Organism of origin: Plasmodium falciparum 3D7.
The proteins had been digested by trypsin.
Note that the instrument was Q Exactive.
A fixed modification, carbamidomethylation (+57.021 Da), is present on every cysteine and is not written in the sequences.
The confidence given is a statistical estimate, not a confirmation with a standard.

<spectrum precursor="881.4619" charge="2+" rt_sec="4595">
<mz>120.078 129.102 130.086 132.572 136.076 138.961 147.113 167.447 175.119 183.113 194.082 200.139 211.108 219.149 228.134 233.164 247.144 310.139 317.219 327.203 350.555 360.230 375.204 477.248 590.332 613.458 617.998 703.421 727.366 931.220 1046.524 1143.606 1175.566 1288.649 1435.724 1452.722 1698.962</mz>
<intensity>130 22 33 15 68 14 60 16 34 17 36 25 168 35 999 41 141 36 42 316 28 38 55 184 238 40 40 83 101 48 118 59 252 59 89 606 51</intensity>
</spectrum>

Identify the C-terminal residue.
Lysine, written K.

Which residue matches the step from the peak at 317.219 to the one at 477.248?
For a gap of 160.029, the match is cysteine (C) with carbamidomethylation, with residue mass 160.031.

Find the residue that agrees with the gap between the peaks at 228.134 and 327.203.
Observed 99.069, residue mass 99.068, matched to valine (V).

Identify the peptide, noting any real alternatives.
VQVFIENNDILCGLK (confidence 99%)

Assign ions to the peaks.
228.134 [b2+] | 327.203 [b3+] | 1175.566 [y10+] | 590.332 [y5+] | 477.248 [y4+] | 211.108 [b2-NH3+] | 247.144 [int VF] | 120.078 [imm(F)] | 1046.524 [y9+] | 1435.724 [y12+] | 703.421 [y6+] | 147.113 [y1+] | 1288.649 [y11+] | 375.204 [int QVF] | 317.219 [y3+] | 360.230 [int VFI] | 219.149 [int VF-CO] | 130.086 [y1-NH3+] | 200.139 [a2+] | 129.102 [y1-H2O+]

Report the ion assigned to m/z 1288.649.
The ion at m/z 1288.649 is y11+, corresponding to the last 11 residues (IENNDILCGLK), charge 1+.